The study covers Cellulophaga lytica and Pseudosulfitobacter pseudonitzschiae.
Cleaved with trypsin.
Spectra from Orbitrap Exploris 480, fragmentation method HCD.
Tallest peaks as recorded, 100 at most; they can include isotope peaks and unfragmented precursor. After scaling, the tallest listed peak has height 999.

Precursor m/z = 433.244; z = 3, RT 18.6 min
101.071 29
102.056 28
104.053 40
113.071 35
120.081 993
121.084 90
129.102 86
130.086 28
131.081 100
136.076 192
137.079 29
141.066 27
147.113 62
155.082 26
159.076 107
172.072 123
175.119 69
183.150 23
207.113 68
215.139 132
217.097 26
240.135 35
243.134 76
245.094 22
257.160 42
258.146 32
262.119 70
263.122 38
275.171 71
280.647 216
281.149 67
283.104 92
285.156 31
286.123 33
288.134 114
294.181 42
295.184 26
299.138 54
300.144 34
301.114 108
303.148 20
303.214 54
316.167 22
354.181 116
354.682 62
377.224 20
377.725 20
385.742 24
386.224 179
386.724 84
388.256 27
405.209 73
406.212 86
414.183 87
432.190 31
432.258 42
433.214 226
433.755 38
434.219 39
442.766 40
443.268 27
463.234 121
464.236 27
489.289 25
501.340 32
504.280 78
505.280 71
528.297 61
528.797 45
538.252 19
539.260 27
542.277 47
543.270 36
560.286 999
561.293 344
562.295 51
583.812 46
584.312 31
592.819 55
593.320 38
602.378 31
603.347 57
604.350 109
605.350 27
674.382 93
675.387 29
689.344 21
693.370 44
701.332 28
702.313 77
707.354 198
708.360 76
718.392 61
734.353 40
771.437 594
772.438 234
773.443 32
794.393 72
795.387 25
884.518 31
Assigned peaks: Imm-E = 102.06, y1 = 175.12, a2 = 215.14, b2 = 243.13, EGN-H2O internal = 283.10, GNL internal = 285.16, EGN internal = 301.11, y2 = 303.21, y6²⁺ = 386.22, y6²⁺ 13C = 386.72, y7²⁺ = 442.77, y7²⁺ 13C = 443.27, y9²⁺ = 528.30, y9²⁺ 13C = 528.80, y10-H2O²⁺ = 583.81, y10-H2O²⁺ 13C = 584.31, y10²⁺ = 592.82, y10²⁺ 13C = 593.32, y5 = 674.38, y5 13C = 675.39, y6 = 771.44, y6 13C = 772.44, y6 13C2 = 773.44, y7 = 884.52
Putative peptide: IEGNLPLEEKR - 99%
PTMs: none
Elemental formula: C56H96N16O19
Monoisotopic mass: 1296.7038 Da
Explained intensity: 25%
Protein match: Alanine--tRNA ligase (alaS, F0RBR1)
Position in protein: 619-629
Apparently also in the isolation window: ASFPGMQK, charge 2, m/z 433.22; its peaks: y1 = 147.11, b2 = 159.08, y2 = 275.17, y3 = 406.21, y4 = 463.23, y5 = 560.29, y6 = 707.35, y7 = 794.39